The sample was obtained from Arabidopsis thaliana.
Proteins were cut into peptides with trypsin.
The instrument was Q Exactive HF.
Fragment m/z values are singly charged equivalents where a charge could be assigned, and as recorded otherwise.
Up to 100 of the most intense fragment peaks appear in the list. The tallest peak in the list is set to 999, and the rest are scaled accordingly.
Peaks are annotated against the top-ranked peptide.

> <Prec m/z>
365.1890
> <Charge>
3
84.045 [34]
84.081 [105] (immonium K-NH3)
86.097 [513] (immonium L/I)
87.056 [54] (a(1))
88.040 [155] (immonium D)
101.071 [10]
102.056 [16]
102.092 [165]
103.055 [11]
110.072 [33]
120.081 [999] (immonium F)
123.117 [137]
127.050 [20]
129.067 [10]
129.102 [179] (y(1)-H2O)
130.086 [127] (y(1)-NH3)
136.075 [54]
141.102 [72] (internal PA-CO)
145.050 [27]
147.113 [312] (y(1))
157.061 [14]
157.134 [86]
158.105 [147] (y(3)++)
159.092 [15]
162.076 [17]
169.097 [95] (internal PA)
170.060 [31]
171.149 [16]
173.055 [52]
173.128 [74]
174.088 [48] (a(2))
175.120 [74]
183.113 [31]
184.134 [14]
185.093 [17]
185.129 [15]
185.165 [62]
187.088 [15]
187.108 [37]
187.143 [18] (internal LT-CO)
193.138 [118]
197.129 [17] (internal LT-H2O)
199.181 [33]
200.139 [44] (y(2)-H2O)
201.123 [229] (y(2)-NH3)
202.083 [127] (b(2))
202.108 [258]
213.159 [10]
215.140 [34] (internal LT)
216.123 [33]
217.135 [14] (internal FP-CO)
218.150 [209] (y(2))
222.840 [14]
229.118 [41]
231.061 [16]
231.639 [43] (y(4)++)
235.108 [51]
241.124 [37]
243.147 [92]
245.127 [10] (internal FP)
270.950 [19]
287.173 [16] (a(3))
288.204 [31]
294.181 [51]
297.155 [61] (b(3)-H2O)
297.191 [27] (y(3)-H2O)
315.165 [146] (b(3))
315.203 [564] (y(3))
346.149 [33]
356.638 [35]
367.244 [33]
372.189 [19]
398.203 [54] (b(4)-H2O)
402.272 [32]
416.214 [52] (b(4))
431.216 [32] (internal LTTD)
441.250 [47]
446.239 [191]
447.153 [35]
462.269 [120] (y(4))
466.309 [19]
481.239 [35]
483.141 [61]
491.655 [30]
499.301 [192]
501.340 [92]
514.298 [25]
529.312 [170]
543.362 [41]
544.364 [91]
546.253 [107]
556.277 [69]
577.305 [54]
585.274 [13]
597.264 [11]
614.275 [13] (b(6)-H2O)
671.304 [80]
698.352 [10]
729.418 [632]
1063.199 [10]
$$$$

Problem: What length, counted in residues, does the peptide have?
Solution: Length: 10 residues.

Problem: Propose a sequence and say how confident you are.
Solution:
1. NSLTTDFPAK (prob. 99%)